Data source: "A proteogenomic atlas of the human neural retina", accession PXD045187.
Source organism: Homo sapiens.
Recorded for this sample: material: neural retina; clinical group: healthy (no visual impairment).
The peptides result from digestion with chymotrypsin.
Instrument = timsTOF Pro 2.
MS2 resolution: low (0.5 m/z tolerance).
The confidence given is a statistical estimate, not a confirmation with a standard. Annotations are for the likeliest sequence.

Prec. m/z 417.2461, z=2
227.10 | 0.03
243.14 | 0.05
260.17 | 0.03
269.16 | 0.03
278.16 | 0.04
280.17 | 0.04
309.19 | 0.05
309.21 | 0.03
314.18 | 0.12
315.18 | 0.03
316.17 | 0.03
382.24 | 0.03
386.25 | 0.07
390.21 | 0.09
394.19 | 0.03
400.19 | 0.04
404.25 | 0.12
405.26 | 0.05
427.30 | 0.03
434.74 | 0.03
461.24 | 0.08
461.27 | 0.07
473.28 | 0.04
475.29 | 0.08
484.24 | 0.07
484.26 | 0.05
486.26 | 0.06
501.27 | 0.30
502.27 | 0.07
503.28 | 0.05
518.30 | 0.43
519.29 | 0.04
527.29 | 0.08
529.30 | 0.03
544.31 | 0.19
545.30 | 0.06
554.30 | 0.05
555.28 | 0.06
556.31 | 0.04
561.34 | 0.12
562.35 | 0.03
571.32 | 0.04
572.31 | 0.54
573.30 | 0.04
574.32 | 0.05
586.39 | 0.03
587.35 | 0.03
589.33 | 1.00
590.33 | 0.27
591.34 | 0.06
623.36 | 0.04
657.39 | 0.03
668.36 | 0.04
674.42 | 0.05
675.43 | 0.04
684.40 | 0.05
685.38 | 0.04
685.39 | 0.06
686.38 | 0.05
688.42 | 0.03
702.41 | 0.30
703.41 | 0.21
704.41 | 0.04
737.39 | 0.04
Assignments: {"b2 +KN": 243.14, "b3 +F": 390.21, "b4 +Q": 518.30, "b5 +A": 589.33, "b6 +L": 702.41, "y4-NH3": 427.30, "y5-NH3": 574.32, "y6-NH3": 688.42, "b4-NH3": 501.27, "b5-H2O": 571.32, "b5-NH3": 572.31, "b6-H2O": 684.40, "b6-NH3": 685.39, "a5": 561.34, "b4-NH3 isotope": 502.27, "b4 isotope": 519.29, "b5 isotope": 590.33}
Best match: KNFQALL (0.50); or KFGANAIL (0.30); or something unlisted (0.20)
The fragments do not clearly separate these candidates.